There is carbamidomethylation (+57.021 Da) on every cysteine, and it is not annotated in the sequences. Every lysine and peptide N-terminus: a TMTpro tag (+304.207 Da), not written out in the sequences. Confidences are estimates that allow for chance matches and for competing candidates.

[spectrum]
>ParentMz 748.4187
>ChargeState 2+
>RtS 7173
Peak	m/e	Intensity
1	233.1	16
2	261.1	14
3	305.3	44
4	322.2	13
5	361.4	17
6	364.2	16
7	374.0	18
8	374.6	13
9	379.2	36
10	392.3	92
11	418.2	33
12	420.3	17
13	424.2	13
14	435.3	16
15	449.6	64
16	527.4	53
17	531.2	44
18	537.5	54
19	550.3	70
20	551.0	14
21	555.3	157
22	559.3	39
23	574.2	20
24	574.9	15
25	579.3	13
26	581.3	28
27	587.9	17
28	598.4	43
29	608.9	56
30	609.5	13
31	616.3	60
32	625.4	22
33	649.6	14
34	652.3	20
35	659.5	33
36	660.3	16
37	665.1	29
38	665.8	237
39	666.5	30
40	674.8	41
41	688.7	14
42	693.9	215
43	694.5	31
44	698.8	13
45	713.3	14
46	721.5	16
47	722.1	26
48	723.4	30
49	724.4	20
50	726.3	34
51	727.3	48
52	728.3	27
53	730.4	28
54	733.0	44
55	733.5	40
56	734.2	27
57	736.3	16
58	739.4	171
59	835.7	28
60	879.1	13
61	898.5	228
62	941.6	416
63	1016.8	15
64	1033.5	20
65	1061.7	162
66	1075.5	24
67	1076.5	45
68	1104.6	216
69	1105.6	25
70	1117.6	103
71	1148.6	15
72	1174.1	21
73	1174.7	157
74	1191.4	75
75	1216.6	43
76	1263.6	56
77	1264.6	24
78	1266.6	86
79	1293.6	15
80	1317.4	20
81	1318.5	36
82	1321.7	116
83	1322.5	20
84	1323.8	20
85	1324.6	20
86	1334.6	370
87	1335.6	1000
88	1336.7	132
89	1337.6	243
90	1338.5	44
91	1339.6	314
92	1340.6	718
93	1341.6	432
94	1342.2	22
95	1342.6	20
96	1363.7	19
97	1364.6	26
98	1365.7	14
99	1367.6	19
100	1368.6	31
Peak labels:
y_2 +FR 322.2
y_3 +L 435.3
y_4 +Y 598.4
y_7 +PVF 941.6
y_8 +Y 1104.6
b_1 +S 392.3
b_2 +Y 555.3
b_5 +PVF 898.5
b_6 +Y 1061.7
b_7 +L 1174.7
b_8 +F 1321.7
y_3-NH3 418.2
y_4-NH3 581.3
b_4-H2O 733.5
a_2 527.4
p-H2O²⁺ 739.4
y_8 13C 1105.6
b_8 13C 1322.5
Possible sequences: {"SYPVFYLFR": "confident, 99%"}
Molecular formula: C69[13C]7H107N13[15N]2O16 | Backbone bonds with an ion: 6 of 8 | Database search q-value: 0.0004 | Species: Mus musculus | Precursor neutral mass: 1494.823 Da

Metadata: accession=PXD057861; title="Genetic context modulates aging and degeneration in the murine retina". In terms of species, the sample is from Mus musculus. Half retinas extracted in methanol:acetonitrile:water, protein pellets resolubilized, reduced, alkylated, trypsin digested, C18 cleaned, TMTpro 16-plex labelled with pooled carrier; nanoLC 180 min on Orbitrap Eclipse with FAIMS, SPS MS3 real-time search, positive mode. Conditions of this sample: material: retina; mixed conditions: nine mouse strains at 4, 12 and 18 months, both sexes, plus pooled carrier channel. Enzymatic digestion was performed using trypsin. Spectra from Orbitrap Eclipse, fragmentation method CID. Low-resolution MS/MS; allow 0.5 m/z on fragment masses.